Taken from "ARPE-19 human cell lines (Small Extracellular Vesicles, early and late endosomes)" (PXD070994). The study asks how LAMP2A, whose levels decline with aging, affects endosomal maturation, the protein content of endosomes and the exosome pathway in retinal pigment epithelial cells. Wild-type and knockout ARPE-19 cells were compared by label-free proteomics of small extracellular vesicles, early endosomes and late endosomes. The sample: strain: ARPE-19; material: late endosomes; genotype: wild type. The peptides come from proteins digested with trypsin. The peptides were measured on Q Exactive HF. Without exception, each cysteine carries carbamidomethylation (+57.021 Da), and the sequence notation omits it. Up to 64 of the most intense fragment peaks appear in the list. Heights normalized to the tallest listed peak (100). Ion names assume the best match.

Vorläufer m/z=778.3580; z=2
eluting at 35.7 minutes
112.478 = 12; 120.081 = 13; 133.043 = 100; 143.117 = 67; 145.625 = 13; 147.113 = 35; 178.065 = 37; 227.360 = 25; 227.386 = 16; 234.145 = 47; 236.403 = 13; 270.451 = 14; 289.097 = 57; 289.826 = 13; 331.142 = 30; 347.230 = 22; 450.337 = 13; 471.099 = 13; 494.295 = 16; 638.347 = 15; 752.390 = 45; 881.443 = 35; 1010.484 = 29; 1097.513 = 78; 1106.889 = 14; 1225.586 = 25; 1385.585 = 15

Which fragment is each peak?
mz,ion
147.113,y1 +K
234.145,y2 +S
347.230,y3 +L
494.295,y4 +F
638.347,y6 +GS
752.390,y7 +N
881.443,y8 +E
1010.484,y9 +E
1097.513,y10 +S
1225.586,y11 +Q
1385.585,y12 +C
331.142,b3 +GIC
143.117,a2
289.097,int. CQ
120.081,imm. F
133.043,imm. C(cam)

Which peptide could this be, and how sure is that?
GICQSEENGSFLSK (confidence 0.99)

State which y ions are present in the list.
y1, y2, y3, y4, y6, y7, y8, y9, y10, y11 and y12.

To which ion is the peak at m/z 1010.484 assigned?
The ion at m/z 1010.484 is y9, corresponding to the last 9 residues (EENGSFLSK), charge 1+.

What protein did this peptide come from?
DENN domain-containing protein 10 (DENND10, Q8TCE6), residues 133 to 146; the same sequence is also encoded elsewhere (other genes: 1).

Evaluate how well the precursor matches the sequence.
Theoretical m/z = 778.3565, thus error = +1.9 ppm.